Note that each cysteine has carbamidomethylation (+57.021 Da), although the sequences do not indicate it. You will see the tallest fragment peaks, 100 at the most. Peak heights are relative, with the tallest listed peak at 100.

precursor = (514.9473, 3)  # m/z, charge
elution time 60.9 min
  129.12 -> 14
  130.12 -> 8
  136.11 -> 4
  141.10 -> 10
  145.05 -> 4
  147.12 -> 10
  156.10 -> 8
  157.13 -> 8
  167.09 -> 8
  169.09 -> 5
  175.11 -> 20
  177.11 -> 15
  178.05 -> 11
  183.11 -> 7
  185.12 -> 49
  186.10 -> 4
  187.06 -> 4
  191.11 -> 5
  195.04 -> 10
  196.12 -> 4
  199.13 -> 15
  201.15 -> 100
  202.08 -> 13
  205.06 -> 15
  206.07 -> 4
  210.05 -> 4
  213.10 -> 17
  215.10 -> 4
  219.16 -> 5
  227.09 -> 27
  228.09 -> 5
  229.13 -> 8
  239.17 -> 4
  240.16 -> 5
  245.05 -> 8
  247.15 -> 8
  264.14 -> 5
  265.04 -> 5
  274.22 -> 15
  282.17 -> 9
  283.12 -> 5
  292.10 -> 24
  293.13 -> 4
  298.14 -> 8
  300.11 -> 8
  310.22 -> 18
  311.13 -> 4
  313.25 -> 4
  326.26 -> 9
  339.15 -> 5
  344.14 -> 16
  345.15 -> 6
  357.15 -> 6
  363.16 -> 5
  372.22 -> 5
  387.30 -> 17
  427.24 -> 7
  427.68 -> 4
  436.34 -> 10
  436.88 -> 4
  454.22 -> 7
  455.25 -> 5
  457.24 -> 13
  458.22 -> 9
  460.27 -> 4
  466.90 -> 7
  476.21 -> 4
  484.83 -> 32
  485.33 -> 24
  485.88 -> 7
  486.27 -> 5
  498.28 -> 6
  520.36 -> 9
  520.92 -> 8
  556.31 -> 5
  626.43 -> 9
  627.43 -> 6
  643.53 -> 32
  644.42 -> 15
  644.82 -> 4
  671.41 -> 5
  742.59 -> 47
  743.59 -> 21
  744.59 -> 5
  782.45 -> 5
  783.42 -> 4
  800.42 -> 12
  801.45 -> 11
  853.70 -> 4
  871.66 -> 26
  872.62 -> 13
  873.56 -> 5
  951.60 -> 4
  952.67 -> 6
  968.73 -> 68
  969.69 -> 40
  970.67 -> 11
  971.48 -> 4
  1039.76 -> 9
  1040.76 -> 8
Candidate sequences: {"DPSGFAPEVQKIVR": "99%"}
Modified residues: none | Precursor neutral mass: 1541.820 Da
Marked peaks:
968.73: y8
185.12: a2
742.59: y6
969.69: y8 isotope
643.53: y5
484.83: y8(2+)
871.66: y7
743.59: y6 isotope
175.11: y1
213.10: b2
387.30: y3
644.42: y5 isotope
274.22: y2
872.62: y7 isotope
436.34: y7(2+)
195.04: b2-H2O
520.36: y9(2+)
626.43: y5-NH3 or b12-H2O(2+)
282.17: b3-H2O
1039.76: y9
300.11: b3
157.13: y1-H2O
357.15: b4
339.15: b4-H2O

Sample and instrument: The digesting enzyme was trypsin. Fragmented by HCD. Fragment m/z values are accurate only to about 0.5.